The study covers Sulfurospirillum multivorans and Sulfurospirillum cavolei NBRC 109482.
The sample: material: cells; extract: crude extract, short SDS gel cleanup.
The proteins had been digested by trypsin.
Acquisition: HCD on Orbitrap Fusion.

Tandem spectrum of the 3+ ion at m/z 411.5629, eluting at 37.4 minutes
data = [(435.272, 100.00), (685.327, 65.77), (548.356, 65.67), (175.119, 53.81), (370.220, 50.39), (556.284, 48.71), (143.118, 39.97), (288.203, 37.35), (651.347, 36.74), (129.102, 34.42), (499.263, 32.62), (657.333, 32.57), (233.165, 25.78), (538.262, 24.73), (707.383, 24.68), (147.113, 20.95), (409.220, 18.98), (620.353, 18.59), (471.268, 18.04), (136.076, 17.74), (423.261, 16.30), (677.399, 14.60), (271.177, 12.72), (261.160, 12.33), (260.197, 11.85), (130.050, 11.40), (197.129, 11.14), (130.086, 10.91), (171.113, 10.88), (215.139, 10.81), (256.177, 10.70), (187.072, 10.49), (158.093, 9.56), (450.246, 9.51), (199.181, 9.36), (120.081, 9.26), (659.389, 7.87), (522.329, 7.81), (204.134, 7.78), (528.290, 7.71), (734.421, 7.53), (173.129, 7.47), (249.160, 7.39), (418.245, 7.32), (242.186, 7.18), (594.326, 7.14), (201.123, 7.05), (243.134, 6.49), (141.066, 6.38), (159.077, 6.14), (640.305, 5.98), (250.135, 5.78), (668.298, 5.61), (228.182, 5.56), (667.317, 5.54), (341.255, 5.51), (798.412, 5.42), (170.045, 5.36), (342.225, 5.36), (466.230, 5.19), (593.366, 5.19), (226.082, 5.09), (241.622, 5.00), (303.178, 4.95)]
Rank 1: RVNEGELFIR
How sure: 0.99
Precursor mass error: -0.4 ppm; Bond coverage: 8 of 9; Species: Sulfurospirillum multivorans; Measured neutral mass: 1231.667 Da; Residues whose order the peaks leave open: R1-V2
Labelled peaks: 120.081 = b2-NH3++, 158.093 = y1-NH3+, 159.077 = internal EG-CO, 175.119 = y1+, 187.072 = internal EG, 215.139 = internal EL-CO, 228.182 = a2+, 233.165 = internal LF-CO, 241.622 = b4-NH3++, 243.134 = internal EL, 250.135 = b4++, 256.177 = b2+, 261.160 = internal LF, 271.177 = y2-NH3+, 288.203 = y2+, 342.225 = a3+, 370.220 = b3+, 418.245 = y3-NH3+, 435.272 = y3+, 471.268 = a4+, 499.263 = b4+, 528.290 = a5+, 548.356 = y4+, 556.284 = b5+, 657.333 = a6+, 659.389 = y5-H2O+, 667.317 = b6-H2O+, 668.298 = b6-NH3+, 677.399 = y5+, 685.327 = b6+, 734.421 = y6+, 798.412 = b7+
Probably co-isolated: LKVPSNAVYLK [z=3] - 147.113 = y1+, 242.186 = b2+, 260.197 = y2+, 341.255 = b3+, 423.261 = y3+, 522.329 = y4+, 593.366 = y5+